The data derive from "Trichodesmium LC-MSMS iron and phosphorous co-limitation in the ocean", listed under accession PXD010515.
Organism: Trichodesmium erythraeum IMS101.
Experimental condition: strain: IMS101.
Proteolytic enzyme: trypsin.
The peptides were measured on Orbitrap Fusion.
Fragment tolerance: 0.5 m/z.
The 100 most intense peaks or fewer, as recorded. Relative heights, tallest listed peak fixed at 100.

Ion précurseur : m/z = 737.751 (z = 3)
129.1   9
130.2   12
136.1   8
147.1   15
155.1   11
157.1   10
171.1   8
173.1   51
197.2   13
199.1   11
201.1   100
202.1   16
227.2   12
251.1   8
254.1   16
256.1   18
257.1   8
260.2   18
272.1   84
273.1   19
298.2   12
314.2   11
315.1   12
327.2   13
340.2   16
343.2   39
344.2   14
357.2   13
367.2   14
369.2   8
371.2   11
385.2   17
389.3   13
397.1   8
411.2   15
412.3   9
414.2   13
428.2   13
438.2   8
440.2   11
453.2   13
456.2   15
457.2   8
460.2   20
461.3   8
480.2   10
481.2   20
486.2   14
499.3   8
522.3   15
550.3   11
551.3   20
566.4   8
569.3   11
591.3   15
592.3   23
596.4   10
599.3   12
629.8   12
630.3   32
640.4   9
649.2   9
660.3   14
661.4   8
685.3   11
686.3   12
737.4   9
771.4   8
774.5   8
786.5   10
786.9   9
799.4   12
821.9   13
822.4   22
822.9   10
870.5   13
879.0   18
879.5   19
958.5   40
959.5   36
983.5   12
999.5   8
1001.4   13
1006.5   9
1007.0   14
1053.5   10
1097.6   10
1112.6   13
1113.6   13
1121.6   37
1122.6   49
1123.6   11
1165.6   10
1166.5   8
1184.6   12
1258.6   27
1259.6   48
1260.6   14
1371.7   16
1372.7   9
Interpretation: AEAALLASLLHYGQLSIAEIK, confident, 99%
Modified residues: none
Molecular formula: C101H167N25O30
Theoretical neutral mass: 2210.2311 Da
Share of listed intensity explained: 42%
Backbone bonds with an ion: 15 of 20
Precursor neutral mass: 2210.231 Da
Order not shown by the fragments: A1-E2, S8-L9, G13-L15, S16-I17
Matched peaks:
y1	147.1
y2	260.2
y3	389.3
y4	460.2
y6	660.3
y9	958.5
y10	1121.6
y11	1258.6
y11++	630.3
y12	1371.7
y12++	686.3
y14++	786.5
y15++	821.9
y16++	879.0
y19++	1006.5
b2	201.1
b3	272.1
b4	343.2
b5	456.2
b6	569.3
b7	640.4
y1-H2O	129.1
y3-H2O	371.2
b5-H2O	438.2
b6-H2O	551.3
a2	173.1
a4	315.1
imm(Y)	136.1
y4 13C	461.3
y12 13C	1372.7